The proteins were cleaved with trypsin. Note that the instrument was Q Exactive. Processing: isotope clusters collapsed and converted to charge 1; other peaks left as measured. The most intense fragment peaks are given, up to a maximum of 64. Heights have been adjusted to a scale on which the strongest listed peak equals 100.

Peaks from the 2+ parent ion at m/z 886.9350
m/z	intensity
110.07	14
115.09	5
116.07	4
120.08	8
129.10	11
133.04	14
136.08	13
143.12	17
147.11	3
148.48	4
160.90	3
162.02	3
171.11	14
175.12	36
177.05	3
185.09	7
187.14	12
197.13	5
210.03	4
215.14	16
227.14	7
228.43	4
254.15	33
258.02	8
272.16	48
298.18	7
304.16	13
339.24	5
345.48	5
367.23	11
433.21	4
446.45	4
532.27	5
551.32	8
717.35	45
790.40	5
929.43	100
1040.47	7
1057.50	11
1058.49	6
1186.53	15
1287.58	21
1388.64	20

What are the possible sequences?
GLTLTTEQPDGQVEER [very strong, 99%]

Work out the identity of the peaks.
175.12 (y1 +R), 304.16 (y2 +E), 532.27 (y4 +VE), 717.35 (y6 +GQ), 929.43 (y8 +PD), 1057.50 (y9 +Q), 1186.53 (y10 +E), 1287.58 (y11 +T), 1388.64 (y12 +T), 171.11 (b2 +GL), 272.16 (b3 +T), 1040.47 (y9-NH3), 254.15 (b3-H2O), 367.23 (b4-H2O), 143.12 (a2), 187.14 (internal-LT-CO), 197.13 (internal-LT-H2O), 215.14 (internal-LT)